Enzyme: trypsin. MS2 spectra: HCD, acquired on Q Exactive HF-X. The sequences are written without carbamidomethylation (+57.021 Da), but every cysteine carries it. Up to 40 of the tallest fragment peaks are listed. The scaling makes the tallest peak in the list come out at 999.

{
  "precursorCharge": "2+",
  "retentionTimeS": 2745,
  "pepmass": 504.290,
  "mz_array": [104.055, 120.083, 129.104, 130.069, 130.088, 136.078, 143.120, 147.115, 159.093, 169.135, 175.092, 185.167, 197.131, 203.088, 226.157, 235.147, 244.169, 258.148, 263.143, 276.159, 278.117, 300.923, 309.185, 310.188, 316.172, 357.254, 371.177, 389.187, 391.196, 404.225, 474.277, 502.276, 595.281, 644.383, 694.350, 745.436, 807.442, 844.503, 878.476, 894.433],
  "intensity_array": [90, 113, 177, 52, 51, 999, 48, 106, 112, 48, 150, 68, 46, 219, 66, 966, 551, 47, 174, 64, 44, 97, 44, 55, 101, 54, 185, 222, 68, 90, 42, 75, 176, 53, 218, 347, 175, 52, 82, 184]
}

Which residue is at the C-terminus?
The residue is lysine (K).

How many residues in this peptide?
It has 8 residues.

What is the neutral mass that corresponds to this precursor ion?
Taking the proton mass 1.00728 off the m/z and then multiplying by 2 gives 1006.565 Da.

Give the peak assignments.
y1-H2O (129.104), y1-NH3 (130.088), Y immonium (136.078), y1 (147.115), W immonium (159.093), y2-H2O (226.157), a2 (235.147), y2 (244.169), b2 (263.143), y3 (357.254), int(TTW-H2O) (371.177), int(TTW) (389.187), int(TTWI) (502.276), y5 (644.383), y6 (745.436), y7 (844.503)

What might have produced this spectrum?
1. YVTTWIPK, very strong
Probably mixed in: MAIVGFDEK [z=2] - b2 (203.088), y2 (276.159), b3 (316.172), y5 (595.281), y6 (694.350), y8 (878.476)